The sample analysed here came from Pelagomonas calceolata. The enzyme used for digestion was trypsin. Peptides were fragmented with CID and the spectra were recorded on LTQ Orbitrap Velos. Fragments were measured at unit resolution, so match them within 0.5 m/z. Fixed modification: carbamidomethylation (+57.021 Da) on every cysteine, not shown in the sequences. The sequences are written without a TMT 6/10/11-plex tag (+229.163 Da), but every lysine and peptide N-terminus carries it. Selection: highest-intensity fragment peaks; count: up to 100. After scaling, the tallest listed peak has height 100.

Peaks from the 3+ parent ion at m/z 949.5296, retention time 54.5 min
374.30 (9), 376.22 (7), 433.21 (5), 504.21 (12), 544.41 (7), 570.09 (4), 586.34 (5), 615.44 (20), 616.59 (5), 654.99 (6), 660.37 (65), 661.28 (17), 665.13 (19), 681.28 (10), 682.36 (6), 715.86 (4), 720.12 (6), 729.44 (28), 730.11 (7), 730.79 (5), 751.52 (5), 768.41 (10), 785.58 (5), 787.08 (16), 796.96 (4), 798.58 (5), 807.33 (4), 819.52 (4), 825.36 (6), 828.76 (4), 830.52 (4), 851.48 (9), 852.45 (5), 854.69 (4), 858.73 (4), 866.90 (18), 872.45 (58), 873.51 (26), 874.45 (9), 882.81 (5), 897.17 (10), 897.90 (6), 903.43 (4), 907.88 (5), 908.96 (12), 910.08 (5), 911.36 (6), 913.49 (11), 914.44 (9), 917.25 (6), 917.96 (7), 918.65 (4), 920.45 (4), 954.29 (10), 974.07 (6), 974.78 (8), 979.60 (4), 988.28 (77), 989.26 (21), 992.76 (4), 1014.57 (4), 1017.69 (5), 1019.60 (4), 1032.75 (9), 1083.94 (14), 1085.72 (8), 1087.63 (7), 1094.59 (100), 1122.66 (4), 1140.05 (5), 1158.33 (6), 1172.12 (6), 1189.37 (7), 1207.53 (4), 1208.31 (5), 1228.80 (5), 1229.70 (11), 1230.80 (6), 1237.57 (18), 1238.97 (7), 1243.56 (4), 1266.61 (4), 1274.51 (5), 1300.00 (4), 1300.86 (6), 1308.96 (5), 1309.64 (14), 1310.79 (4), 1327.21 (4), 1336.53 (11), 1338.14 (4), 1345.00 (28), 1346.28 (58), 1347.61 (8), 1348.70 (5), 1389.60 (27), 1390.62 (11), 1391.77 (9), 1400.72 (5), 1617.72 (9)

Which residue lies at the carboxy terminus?
K, lysine.

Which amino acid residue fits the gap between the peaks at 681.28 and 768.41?
With a residue mass of 87.03, serine (S) matches the gap of 87.13.

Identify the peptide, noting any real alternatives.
{"SGPPISYTIEDEVKPDGVAGK": "99%"}

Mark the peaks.
374.30 b2, 376.22 y1, 433.21 y2, 504.21 y3, 586.34 y4-NH3, 615.44 y8++, 660.37 y5, 661.28 y5 M+1, 665.13 y9++, 681.28 b5, 729.44 y10++, 768.41 b6, 787.08 y11++, 851.48 y12++, 872.45 y7, 873.51 y7 M+1, 907.88 y13++, 913.49 b7-H2O, 988.28 b14++, 1014.57 b8-H2O, 1083.94 y16++, 1122.66 b17++, 1140.05 y17++, 1172.12 b18++, 1229.70 y8, 1230.80 y8 M+1, 1237.57 y19++, 1389.60 b11, 1390.62 b11 M+1, 1617.72 b13

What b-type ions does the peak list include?
b2, b5, b6, b11, b13, b14, b17 and b18.

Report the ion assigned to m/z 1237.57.
The annotation at m/z 1237.57 is y19++, which stands for the last 19 residues (PPISYTIEDEVKPDGVAGK), charge 2+.

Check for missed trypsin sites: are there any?
There are none.

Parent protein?
Uncharacterized protein (PECAL_3P14360, A0A8J2WJS6), residues 96 to 116.